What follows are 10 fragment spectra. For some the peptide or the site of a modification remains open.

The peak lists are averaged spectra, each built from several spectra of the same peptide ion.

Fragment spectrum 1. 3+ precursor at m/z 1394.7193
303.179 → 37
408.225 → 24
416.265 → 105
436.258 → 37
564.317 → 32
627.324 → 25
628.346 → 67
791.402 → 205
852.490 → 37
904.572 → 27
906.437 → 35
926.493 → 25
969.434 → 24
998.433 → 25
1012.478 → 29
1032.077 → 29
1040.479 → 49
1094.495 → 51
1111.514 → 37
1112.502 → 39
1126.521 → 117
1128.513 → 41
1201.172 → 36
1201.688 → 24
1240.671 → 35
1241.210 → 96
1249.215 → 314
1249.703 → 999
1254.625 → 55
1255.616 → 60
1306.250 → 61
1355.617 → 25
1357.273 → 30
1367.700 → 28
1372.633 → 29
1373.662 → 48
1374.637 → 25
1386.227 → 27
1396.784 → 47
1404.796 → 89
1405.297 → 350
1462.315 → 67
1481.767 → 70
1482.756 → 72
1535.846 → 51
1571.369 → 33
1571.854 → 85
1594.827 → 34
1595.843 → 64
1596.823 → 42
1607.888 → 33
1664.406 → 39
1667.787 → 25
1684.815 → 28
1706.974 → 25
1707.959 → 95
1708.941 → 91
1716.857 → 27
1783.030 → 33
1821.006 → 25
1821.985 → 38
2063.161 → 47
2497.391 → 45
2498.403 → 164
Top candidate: IFSGSYAENAAFN(deam)PTLPPLQGALILLN(deam)LKGYDYPDIQR (confidence 0.65) / IFSGSYAEN(deam)AAFNPTLPPLQGALILLN(deam)LKGYDYPDIQR (confidence 0.35)
Localization is not certain.
Protein: Cytidine deaminase (cdd, P0ABF6)
What each peak is, assuming the first:
m/z 1249.703: y22 2+
m/z 1405.297: y25 2+
m/z 791.402: y6
m/z 2498.403: y22
m/z 1126.521: y9
m/z 416.265: y3
m/z 1241.210: y22-NH3 2+
m/z 1708.941: y14
m/z 1571.854: y28 2+
m/z 1482.756: y12
m/z 628.346: y5
m/z 1595.843: y13
m/z 1306.250: y23 2+
m/z 1255.616: y10 isotope
m/z 1254.625: y10
m/z 1094.495: b11-NH3
m/z 1040.479: b10
m/z 1396.784: y25-NH3 2+
m/z 2063.161: y18
m/z 1596.823: y13 isotope
m/z 1112.502: b11 isotope
m/z 1664.406: y30 2+
m/z 1821.985: y15
m/z 436.258: int(PPLQ)
m/z 1111.514: b11
m/z 303.179: y2
m/z 1201.172: y21 2+
m/z 906.437: y7
m/z 1240.671: y22-H2O 2+
m/z 564.317: int(PPLQGA)
m/z 1012.478: a10
m/z 1032.077: y18 2+
m/z 1367.700: y11
m/z 1684.815: b16
m/z 1667.787: b16-NH3
m/z 1355.617: b13-H2O
m/z 1201.688: y21 2+ isotope
m/z 969.434: b9

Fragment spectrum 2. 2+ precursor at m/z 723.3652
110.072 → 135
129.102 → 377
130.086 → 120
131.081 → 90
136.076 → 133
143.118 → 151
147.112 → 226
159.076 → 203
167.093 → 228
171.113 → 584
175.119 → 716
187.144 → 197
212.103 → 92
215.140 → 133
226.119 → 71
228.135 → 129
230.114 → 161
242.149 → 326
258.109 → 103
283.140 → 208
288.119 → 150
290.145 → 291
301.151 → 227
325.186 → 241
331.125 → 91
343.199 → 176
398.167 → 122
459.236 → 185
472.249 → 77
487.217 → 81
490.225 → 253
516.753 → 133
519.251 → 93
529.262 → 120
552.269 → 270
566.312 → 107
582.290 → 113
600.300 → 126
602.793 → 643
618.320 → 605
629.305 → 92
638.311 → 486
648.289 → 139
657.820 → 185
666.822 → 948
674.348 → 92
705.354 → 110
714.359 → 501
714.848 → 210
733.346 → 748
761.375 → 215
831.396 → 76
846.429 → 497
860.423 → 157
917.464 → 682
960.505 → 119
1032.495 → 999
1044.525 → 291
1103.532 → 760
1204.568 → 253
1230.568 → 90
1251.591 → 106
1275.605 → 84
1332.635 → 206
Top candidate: IGATADAIDKAEDR (confidence 0.99)
PTMs: none | Intensity explained: 74% | Bond coverage: 12 of 13 | Protein: Carbamoyl phosphate synthase large chain (carB, P00968)
What each peak is:
m/z 1032.495: y9
m/z 666.822: y13 2+
m/z 1103.532: y10
m/z 733.346: y6
m/z 175.119: y1
m/z 917.464: y8
m/z 602.793: y11 2+
m/z 618.320: y5
m/z 171.113: b2
m/z 714.359: precursor-H2O 2+
m/z 846.429: y7
m/z 638.311: y12 2+
m/z 242.149: b3
m/z 290.145: y2
m/z 552.269: y10 2+
m/z 490.225: y4
m/z 1204.568: y11
m/z 325.186: b4-H2O
m/z 301.151: int(GATA)
m/z 714.848: precursor-NH3 2+
m/z 1332.635: y13
m/z 657.820: y13-H2O 2+
m/z 459.236: y8 2+
m/z 343.199: b4
m/z 230.114: int(GAT)
m/z 143.118: a2
m/z 288.119: int(TAD)
m/z 516.753: y9 2+
m/z 600.300: b7
m/z 529.262: b6
m/z 582.290: b7-H2O
m/z 258.109: int(ADA)
m/z 212.103: int(GAT-H2O)
m/z 629.305: y12-H2O 2+
m/z 1275.605: y12

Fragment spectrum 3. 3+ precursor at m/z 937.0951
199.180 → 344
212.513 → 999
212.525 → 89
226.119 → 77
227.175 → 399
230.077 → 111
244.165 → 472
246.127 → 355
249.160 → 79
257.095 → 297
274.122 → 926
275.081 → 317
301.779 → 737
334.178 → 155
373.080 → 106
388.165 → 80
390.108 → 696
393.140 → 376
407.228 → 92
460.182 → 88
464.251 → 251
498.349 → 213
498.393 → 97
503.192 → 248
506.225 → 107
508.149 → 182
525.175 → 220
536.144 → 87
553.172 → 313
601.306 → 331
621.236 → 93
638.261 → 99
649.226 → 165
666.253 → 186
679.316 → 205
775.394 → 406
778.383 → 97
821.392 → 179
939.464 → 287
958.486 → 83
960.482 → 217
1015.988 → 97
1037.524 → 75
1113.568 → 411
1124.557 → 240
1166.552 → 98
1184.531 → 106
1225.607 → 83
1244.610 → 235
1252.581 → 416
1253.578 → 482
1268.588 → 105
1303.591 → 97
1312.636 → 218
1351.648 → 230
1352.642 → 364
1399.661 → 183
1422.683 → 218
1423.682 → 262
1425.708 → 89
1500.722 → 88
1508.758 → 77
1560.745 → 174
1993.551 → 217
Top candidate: IC(cam)NDYIVN(deam)EQHAVSAC(cam)LGYHGYPK (confidence 0.99)
PTMs: carbamidomethylation on C2, deamidation on N8 and carbamidomethylation on C16 | Intensity explained: 46% | Bond coverage: 12 of 23 | Protein: Methionine aminopeptidase (map, P0AE18)
What each peak is:
m/z 274.122: b2
m/z 390.108: int(C(cam)ND)
m/z 1253.578: y11 isotope
m/z 244.165: y2
m/z 1252.581: y11
m/z 393.140: int(NDY)
m/z 1352.642: y12 isotope
m/z 246.127: a2
m/z 601.306: y5
m/z 553.172: int(C(cam)NDY)
m/z 1423.682: y13 isotope
m/z 464.251: y4
m/z 503.192: b4
m/z 1351.648: y12
m/z 1422.683: y13
m/z 666.253: b5
m/z 821.392: y7
m/z 649.226: b5-NH3
m/z 334.178: int(LGY)
m/z 506.225: int(NDYI)
m/z 1268.588: y22 2+
m/z 638.261: a5
m/z 407.228: y3
m/z 388.165: b3

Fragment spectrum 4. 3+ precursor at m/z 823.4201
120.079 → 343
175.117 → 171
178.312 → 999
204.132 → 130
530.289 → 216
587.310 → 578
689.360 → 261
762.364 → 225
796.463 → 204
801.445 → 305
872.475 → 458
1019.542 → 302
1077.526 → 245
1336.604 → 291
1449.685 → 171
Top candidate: IDFTREPFASN(deam)GLFAITGPTGAGK (confidence 0.90)
PTMs: deamidation on N11 | Intensity explained: 67% | Bond coverage: 9 of 23 | Protein: Nuclease SbcCD subunit C (sbcC, P13458)
What each peak is:
m/z 587.310: y7
m/z 872.475: y10
m/z 120.079: imm(F)
m/z 801.445: y9
m/z 1019.542: y11
m/z 1336.604: b12
m/z 1077.526: b9
m/z 762.364: b6
m/z 530.289: y6
m/z 1449.685: b13
m/z 204.132: y2

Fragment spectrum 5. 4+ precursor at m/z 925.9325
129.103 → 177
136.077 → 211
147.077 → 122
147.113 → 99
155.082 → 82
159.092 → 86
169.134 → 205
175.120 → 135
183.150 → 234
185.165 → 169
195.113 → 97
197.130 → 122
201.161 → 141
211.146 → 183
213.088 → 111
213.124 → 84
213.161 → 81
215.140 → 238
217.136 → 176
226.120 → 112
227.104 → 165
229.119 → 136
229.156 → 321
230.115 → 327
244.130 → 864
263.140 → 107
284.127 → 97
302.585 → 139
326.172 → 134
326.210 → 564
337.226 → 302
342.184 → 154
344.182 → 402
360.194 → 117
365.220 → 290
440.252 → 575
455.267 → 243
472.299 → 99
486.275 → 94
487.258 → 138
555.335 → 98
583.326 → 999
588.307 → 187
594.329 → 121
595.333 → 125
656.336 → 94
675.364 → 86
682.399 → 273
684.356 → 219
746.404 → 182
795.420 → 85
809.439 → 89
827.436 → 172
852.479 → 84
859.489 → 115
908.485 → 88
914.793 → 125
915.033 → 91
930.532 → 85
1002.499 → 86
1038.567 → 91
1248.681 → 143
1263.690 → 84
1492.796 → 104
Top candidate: IYAELVGFGM(ox)SSDAYHMTSPPEN(deam)GAGAALAMANALR (confidence 0.30) / IYAELVGFGMSSDAYHM(ox)TSPPEN(deam)GAGAALAMANALR (confidence 0.30)
Localization is not certain.
What each peak is, assuming the first:
m/z 136.077: imm(Y)
m/z 746.404: b7
m/z 175.120: y1
m/z 859.489: y8
m/z 675.364: y6
m/z 930.532: y9

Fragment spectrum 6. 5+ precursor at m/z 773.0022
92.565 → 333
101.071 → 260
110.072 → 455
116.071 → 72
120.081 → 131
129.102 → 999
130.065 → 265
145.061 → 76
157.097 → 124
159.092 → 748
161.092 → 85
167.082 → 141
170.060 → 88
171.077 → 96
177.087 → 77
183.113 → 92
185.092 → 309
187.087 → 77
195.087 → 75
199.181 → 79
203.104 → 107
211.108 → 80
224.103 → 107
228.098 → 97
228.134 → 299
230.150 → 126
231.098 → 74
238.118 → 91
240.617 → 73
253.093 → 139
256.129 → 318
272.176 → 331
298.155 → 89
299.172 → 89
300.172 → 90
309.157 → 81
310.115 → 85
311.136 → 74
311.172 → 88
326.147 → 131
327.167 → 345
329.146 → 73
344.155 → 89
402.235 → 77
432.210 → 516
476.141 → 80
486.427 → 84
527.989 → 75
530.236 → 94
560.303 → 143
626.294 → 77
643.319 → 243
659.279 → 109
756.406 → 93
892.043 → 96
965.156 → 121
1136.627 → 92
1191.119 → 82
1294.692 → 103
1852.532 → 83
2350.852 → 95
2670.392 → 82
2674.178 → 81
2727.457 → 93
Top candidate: INTQWLLTSGTTEANAWKSTLVGHDTFTKVKPSAAS (confidence 0.60)
What each peak is:
m/z 159.092: imm(W)
m/z 432.210: y5
m/z 110.072: imm(H)
m/z 327.167: int(PSAA)
m/z 256.129: int(PSA)
m/z 228.134: b2
m/z 101.071: imm(Q)
m/z 643.319: b5
m/z 560.303: y6
m/z 120.081: imm(F)
m/z 326.147: int(NTQ-H2O)
m/z 530.236: int(NTQW)
m/z 756.406: b6
m/z 1136.627: y11
m/z 238.118: int(PSA-H2O)
m/z 344.155: int(NTQ)
m/z 311.172: b3-H2O
m/z 310.115: int(GHD)
m/z 211.108: b2-NH3
m/z 177.087: y2
m/z 626.294: b5-NH3

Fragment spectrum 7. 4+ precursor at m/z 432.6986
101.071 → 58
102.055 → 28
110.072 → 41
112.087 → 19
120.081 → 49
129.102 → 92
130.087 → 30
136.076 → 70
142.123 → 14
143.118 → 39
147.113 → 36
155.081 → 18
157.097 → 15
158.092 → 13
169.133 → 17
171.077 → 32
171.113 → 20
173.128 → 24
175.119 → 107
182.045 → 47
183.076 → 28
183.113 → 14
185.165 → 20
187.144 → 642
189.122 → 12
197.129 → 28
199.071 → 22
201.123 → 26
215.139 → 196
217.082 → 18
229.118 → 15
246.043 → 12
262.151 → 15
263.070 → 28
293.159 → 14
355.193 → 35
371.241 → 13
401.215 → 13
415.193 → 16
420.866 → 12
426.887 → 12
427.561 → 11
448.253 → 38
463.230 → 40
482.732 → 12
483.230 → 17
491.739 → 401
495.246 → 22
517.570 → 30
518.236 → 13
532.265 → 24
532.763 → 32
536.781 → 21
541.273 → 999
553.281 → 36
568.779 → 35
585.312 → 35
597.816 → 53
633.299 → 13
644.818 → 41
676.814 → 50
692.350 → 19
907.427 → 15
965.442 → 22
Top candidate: IDM(ox)SEFM(ox)EKHSVSR (confidence 0.90)
PTMs: oxidation on M3 and oxidation on M7 | Intensity explained: 15% | Bond coverage: 9 of 13 | Protein: Chaperone protein ClpB (clpB, P63284)
What each peak is:
m/z 175.119: y1
m/z 676.814: y11 2+
m/z 120.081: imm(F)
m/z 644.818: y11-CH4SO 2+
m/z 110.072: imm(H)
m/z 448.253: y4
m/z 568.779: y9 2+
m/z 585.312: y5
m/z 102.055: imm(E)
m/z 201.123: a2
m/z 495.246: y8 2+
m/z 536.781: y9-CH4SO 2+
m/z 112.087: imm(R-NH3)
m/z 229.118: b2
m/z 262.151: y2
m/z 293.159: y5 2+
m/z 158.092: y1-NH3
m/z 633.299: y10 2+

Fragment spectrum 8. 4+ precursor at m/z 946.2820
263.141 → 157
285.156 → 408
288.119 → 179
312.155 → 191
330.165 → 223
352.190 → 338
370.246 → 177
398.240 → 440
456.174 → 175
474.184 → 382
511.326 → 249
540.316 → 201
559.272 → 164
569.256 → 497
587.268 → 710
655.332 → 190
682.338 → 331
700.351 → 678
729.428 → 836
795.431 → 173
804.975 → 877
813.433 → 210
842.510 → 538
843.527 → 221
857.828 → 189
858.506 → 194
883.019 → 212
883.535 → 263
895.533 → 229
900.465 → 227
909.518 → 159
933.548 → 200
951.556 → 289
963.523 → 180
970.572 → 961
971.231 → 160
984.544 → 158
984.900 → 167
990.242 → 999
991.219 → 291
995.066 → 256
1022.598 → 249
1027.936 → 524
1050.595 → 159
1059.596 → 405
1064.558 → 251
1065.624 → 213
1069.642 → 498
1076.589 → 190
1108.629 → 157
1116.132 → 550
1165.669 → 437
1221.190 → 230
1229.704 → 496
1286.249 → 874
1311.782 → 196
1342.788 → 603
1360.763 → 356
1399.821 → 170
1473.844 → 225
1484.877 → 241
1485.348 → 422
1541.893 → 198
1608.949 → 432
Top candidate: IDTEGALLGN(deam)IILQVLESHGVPTVNKVQLGTTPVVR (confidence 0.99)
PTMs: deamidation on N10 | Intensity explained: 67% | Bond coverage: 20 of 35 | Protein: Glycine betaine-binding protein YehZ (yehZ, P33362)
What each peak is:
m/z 970.572: y9
m/z 804.975: y15 2+
m/z 1286.249: y24 2+
m/z 729.428: y7
m/z 587.268: b6
m/z 700.351: b7
m/z 1342.788: y25 2+
m/z 1116.132: y21 2+
m/z 842.510: y8
m/z 1069.642: y10
m/z 569.256: b6-H2O
m/z 1229.704: y23 2+
m/z 398.240: int(VQLG)
m/z 1165.669: y22 2+
m/z 1608.949: y15
m/z 1485.348: y28 2+
m/z 1059.596: y20 2+
m/z 682.338: b7-H2O
m/z 951.556: y18 2+
m/z 883.535: y17 2+ isotope
m/z 995.066: y19 2+
m/z 1221.190: y23-NH3 2+
m/z 895.533: y25 3+
m/z 330.165: b3
m/z 843.527: y8 isotope
m/z 883.019: y17 2+
m/z 813.433: b8
m/z 540.316: int(PTVNK)
m/z 1541.893: y29 2+
m/z 1311.782: y12
m/z 312.155: b3-H2O
m/z 857.828: y24 3+
m/z 288.119: int(TEG)
m/z 795.431: b8-H2O
m/z 559.272: a6
m/z 1050.595: y20-H2O 2+
m/z 1108.629: y32 3+

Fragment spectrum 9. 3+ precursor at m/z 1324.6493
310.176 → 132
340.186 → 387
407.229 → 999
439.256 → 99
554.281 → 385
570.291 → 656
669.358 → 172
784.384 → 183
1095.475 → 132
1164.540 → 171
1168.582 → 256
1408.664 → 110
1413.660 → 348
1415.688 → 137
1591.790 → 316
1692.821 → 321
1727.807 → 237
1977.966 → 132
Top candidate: IAPIFFN(deam)TMEDAGALPIEVDVSNLNMGDVIDVYPYK (confidence 0.50) / IAPIFFNTMEDAGALPIEVDVSN(deam)LNMGDVIDVYPYK (confidence 0.40)
Localization is not certain.
Protein: Aconitate hydratase B (acnB, P36683)
What each peak is, assuming the first:
m/z 407.229: y3
m/z 570.291: y4
m/z 340.186: int(PIE)
m/z 554.281: int(PIEVD)
m/z 1413.660: y12
m/z 1168.582: y10
m/z 1727.807: y15
m/z 784.384: y6
m/z 669.358: y5
m/z 310.176: y2
m/z 1408.664: b13
m/z 439.256: int(PIEV)

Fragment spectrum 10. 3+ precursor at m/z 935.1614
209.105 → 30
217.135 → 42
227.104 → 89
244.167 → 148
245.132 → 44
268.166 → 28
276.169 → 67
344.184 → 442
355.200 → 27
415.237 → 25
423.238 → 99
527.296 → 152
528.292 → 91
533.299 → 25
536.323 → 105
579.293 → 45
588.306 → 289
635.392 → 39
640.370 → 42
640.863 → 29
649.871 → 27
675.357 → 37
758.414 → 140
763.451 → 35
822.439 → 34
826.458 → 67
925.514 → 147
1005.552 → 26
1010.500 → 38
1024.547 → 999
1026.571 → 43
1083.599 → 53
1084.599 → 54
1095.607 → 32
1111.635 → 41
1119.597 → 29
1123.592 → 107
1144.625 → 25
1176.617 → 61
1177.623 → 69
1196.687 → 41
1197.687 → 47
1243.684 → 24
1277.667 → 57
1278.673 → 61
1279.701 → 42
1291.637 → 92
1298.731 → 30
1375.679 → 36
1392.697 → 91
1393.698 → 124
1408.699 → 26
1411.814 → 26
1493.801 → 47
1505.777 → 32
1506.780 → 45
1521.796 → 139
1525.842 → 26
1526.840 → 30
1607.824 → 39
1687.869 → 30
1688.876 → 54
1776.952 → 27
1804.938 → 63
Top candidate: IRQNASGVVTGLTIDTGN(deam)NQQVLFTR (confidence 0.90) / IRQNASGVVTGLTIDTGNN(deam)QQVLFTR (confidence 0.05)
Localization is not certain.
PTMs: deamidation on N18 | Intensity explained: 28% | Bond coverage: 15 of 25 | Protein: Cell division protein YtfB (ytfB, P39310)
What each peak is, assuming the first:
m/z 925.514: b9
m/z 1393.698: y12
m/z 536.323: y4
m/z 423.238: y3
m/z 1177.623: y10
m/z 276.169: y2
m/z 826.458: b8
m/z 1278.673: y11
m/z 1084.599: b11 isotope
m/z 1083.599: b11
m/z 1197.687: b12 isotope
m/z 1506.780: y13
m/z 1026.571: b10
m/z 640.370: b13-H2O 2+
m/z 1279.701: b13-H2O
m/z 1196.687: b12
m/z 635.392: y5
m/z 1607.824: y14
m/z 1375.679: y12-H2O
m/z 763.451: y6
m/z 1526.840: b15 isotope
m/z 640.863: b13-NH3 2+
m/z 355.200: b7-H2O 2+
m/z 1005.552: y8
m/z 1525.842: b15
m/z 533.299: b11-H2O 2+

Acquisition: Origin (species): Escherichia coli. MS2 fragmentation method: HCD.